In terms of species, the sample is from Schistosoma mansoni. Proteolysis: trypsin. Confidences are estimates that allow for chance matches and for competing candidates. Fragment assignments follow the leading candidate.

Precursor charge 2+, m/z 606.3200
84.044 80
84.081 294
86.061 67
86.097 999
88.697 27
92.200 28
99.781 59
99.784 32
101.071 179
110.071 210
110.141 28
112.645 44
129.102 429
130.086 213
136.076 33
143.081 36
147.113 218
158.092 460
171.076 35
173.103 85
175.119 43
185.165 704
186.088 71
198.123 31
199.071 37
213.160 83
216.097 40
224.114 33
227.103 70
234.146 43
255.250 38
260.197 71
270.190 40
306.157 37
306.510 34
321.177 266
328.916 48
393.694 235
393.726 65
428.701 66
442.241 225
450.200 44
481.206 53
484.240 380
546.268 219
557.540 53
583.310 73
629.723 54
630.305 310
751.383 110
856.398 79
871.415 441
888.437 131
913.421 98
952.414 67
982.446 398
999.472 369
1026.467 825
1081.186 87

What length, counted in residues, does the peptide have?
11 amino acid residues.

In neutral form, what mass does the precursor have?
Result 1210.625 Da; calc: (m/z − 1.00728) × 2.

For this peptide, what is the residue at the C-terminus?
Lysine (K)

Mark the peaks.
y1 (147.113), y2 (234.146), y3 (321.177), y4 (484.240), y5 (583.310), y8 (871.415), y9 (999.472), b2 (213.160), y1-H2O (129.102), y1-NH3 (130.086), y9-NH3 (982.446), a2 (185.165), internal QS (216.097), immonium Q-NH3 (84.044), immonium K-NH3 (84.081), immonium L/I (86.097), immonium Q (101.071), immonium Y (136.076)

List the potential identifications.
VIQSNSVYSSK, almost certain, 99%

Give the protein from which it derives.
Vesicle transport protein USE1 (C4QE42), residues 280 to 290.

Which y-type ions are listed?
y1, y2, y3, y4, y5, y8 and y9.

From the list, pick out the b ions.
b2.

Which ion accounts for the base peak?
The peak at m/z 86.097 is immonium L/I: the immonium ion of leucine or isoleucine.